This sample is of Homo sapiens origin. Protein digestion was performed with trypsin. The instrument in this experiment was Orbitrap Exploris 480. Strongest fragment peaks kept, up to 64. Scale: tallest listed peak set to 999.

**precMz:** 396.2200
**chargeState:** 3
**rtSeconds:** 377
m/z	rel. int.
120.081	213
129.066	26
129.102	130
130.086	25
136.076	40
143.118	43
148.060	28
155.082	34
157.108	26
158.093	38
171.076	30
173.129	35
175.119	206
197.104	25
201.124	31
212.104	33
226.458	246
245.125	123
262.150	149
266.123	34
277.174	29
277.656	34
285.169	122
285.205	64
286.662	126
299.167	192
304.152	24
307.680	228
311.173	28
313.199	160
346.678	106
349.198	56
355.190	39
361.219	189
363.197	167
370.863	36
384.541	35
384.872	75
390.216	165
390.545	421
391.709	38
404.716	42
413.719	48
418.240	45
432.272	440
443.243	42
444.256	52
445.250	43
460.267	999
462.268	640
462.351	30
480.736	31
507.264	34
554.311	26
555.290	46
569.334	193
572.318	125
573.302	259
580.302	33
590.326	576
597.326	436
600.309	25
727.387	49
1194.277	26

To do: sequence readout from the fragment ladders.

The 3+ precursor ion, m/z 396.2200, has neutral mass 1185.638 Da.

Start at 19.018 (water plus a proton) and follow the y series from the C-terminus:
y1 175.119: +156.101 = R
y2 262.150: +87.031 = S
y3 361.219: +99.069 = V
y4 462.268: +101.049 = T
y5 590.326: +128.058 = Q
y6 727.387: +137.061 = H
Between the last y ion and the whole peptide (MH+): 459.26 = an unread stretch

b series, N-terminal residue first, counted from a proton (1.007):
b? 313.199: +312.192 = a gap consistent with R + R
b? 460.267: +147.068 = F
b? 597.326: +137.059 = H

The steps fix <gap 312.192>FHQTVSR, where a mass stands for residues that they leave open.

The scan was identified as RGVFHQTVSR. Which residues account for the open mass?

312.192 Da is RGV, whose residues add up to 312.191.
The whole peptide comes to 1185.637 Da, against 1185.638 measured.

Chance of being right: 99%
Fragment matches:
mz,ion
120.081,F immonium
157.108,y1-H2O
158.093,y1-NH3
173.129,internal TV-CO
175.119,y1
197.104,b2-NH3
201.124,internal TV
245.125,y2-NH3
262.150,y2
266.123,internal HQ
285.205,a3
286.662,y5-H2O++
299.167,b5++
313.199,b3
355.190,y6-H2O++
361.219,y3
363.197,b6++
390.216,precursor-H2O+++
390.545,precursor-NH3+++
404.716,b7-H2O++
413.719,b7++
432.272,a4
443.243,b4-NH3
444.256,y4-H2O
460.267,b4
462.268,y4
507.264,y9-NH3++
569.334,a5
572.318,y5-H2O
573.302,y5-NH3
580.302,b5-NH3
590.326,y5
597.326,b5
727.387,y6